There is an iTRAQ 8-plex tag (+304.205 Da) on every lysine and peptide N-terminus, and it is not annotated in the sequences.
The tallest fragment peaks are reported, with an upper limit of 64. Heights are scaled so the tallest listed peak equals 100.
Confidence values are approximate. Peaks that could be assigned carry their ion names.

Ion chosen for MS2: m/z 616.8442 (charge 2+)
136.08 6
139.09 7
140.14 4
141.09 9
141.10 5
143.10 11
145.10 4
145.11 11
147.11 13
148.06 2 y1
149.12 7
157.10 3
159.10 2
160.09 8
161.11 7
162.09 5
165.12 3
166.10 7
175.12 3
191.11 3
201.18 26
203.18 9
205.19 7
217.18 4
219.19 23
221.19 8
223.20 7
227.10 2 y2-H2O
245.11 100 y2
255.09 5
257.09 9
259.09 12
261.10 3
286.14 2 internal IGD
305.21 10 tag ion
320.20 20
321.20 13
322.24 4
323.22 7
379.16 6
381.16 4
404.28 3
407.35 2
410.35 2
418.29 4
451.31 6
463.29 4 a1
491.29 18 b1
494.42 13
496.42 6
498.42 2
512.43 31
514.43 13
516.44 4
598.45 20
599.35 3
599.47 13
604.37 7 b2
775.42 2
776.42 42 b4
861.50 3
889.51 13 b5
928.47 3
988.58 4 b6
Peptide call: WIGDIVPE
Match confidence: 0.99
Mods: only the fixed ones | Calculated monoisotopic mass: 1231.6755 Da | Share of listed intensity explained: 33% | Bond coverage: 6 of 7 | Observed mass: 1231.674 Da | Order not fixed by the main ion series: G3-D4

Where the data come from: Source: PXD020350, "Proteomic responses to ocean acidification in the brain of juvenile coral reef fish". The sample is from Acanthochromis polyacanthus. Sample details: material: whole brain; time: juvenile, 5 weeks old; extract: protein, tryptic peptides, SCX fractionated; mixed channels: control and elevated CO2 (short-term, long-term, inter-generational) for sensitive and tolerant parental phenotypes. The digestion used trypsin. Run on Q Exactive HF.